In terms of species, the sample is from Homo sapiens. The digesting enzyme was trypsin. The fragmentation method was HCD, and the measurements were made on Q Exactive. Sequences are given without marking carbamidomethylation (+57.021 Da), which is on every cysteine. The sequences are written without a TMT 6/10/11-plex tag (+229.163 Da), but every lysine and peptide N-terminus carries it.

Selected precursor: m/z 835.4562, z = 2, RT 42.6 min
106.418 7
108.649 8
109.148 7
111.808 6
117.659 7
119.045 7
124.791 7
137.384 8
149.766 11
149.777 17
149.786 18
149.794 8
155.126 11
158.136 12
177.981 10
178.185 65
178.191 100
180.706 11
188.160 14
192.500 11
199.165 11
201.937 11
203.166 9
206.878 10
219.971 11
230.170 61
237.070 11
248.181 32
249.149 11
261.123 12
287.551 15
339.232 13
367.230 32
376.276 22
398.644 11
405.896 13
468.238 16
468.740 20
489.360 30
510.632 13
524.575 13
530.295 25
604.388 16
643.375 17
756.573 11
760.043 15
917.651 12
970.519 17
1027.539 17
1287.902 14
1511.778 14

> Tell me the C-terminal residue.
The residue is lysine (K).

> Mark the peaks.
376.276: y1, 489.360: y2, 604.388: y3, 970.519: y6, 1027.539: y7, 367.230: b1, 530.295: b2, 643.375: b3, 339.232: a1, 230.170: intact tag

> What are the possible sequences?
HYLGHNDDIK
Reliability: 99%
Could also be: none in contention

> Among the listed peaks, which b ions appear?
b1, b2 and b3.

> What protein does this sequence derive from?
Echinoderm microtubule-associated protein-like 2 (EML2, O95834), residues 100 to 109.

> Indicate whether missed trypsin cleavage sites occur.
No missed sites.